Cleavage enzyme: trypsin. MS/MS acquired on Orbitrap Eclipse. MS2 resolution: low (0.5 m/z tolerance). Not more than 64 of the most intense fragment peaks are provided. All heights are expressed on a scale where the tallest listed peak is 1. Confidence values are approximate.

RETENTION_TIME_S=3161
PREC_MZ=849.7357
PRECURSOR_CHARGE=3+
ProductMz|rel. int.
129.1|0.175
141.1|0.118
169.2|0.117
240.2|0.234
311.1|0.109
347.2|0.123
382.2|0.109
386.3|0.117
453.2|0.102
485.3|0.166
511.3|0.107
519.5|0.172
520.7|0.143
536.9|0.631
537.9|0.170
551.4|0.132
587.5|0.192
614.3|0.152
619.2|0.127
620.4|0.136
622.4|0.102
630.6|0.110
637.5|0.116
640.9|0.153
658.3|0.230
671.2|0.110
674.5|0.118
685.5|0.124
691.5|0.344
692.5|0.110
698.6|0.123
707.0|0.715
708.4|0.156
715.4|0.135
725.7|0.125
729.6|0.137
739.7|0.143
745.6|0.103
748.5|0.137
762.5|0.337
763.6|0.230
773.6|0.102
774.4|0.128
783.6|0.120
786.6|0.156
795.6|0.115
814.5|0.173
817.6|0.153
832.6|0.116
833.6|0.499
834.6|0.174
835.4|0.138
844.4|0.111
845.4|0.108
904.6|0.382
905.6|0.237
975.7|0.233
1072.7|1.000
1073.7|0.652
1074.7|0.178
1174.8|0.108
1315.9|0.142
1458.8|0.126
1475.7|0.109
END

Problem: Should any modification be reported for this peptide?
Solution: Modified: yes (carbamidomethylation on C6 and carbamidomethylation on C9).

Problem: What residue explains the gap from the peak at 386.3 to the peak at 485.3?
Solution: The spacing comes out at 99.0. That corresponds to valine (V), residue mass 99.1.

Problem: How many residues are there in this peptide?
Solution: Residue count: 24.

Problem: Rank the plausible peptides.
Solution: EKQVFC(+57.02)YTC(+57.02)SATPAAAAATTAAEK
Est. probability: 99%
Lower-ranked matches: none

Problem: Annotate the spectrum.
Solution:
  1072.7 y12
  1073.7 y12 iso1
  536.9 y12++
  833.6 y9
  904.6 y10
  691.5 y7
  762.5 y8
  905.6 y10 iso1
  240.2 b2-H2O
  975.7 y11
  587.5 y13++
  834.6 y9 iso1
  519.5 y5
  485.3 b4
  729.6 b12-H2O++
  620.4 y6
  774.4 b6-H2O
  1458.8 b12-NH3
  347.2 y3
  674.5 y7-NH3
  386.3 b3
  692.5 y7 iso1
  1475.7 b12

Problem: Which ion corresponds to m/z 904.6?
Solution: The peak at m/z 904.6 is y10: the last 10 residues (AAAATTAAEK), charge 1+.

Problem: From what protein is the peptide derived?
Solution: SAG-related sequence SRS11 (SRS11, A0A125YPJ9), residues 126 to 149.

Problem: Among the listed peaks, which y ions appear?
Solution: y3, y5, y6, y7, y8, y9, y10, y11, y12 and y13.

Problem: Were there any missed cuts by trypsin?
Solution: Missed sites: 1, after K2.